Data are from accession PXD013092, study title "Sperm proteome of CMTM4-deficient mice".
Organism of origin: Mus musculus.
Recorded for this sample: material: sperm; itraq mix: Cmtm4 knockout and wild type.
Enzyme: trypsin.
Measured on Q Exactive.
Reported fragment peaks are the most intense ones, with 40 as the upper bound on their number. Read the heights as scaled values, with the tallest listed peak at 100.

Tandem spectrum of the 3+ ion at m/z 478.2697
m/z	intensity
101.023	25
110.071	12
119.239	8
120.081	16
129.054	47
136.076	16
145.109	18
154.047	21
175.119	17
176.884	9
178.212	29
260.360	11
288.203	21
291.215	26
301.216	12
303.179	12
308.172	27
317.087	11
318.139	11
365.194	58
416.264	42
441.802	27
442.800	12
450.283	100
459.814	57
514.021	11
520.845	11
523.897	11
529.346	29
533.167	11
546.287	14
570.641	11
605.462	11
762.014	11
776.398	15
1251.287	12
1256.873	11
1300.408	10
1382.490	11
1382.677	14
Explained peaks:
- 145.109: cleaved tag
- 175.119: y1
- 288.203: y2
- 303.179: b2
- 416.264: b3
- 529.346: b4
- 546.287: y4
- 776.398: y6
Likeliest peptide: (itraq4)-SALLQMVEELR
Estimated confidence: 0.99
Modifications: an iTRAQ 4-plex tag on the N-terminus; Calculated monoisotopic mass: 1431.7877 Da; Taxon: Mus musculus; Order not shown by the fragments: S1-A2, M6-V7